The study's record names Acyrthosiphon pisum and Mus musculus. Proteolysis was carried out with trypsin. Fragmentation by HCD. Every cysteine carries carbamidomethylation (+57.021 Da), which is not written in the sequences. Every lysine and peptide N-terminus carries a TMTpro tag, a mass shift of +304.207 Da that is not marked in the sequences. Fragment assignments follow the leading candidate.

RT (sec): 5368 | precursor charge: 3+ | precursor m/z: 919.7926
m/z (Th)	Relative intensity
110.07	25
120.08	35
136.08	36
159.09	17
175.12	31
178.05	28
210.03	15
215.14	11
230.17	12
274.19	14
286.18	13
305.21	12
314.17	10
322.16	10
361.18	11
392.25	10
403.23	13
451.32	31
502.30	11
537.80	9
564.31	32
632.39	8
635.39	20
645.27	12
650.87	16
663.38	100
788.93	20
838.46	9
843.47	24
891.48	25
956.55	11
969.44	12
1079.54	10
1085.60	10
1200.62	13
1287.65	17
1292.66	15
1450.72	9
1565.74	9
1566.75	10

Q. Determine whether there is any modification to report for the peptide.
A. Nope.

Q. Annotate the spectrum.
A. 175.12: y1 +R, 274.19: y2 +V, 403.23: y3 +E, 502.30: y4 +V, 843.47: y7 +NQV, 956.55: y8 +I, 1085.60: y9 +E, 1200.62: y10 +D, 1287.65: y11 +S, 1450.72: y12 +Y, 1565.74: y13 +D, 564.31: b3 +AMG, 663.38: b4 +V, 891.48: b6 +PM, 1079.54: b8 +MG, 635.39: a4, 645.27: internal-PMMGLD, 136.08: imm. Y, 305.21: whole tag, 1566.75: y13 isotope

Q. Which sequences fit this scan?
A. AMGVPMMGLDYSDEINQVVEVR
Probability: 99%
Lower-ranked matches: none found

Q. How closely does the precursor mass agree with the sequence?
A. We calculate m/z 919.7909, so the error is +1.9 ppm.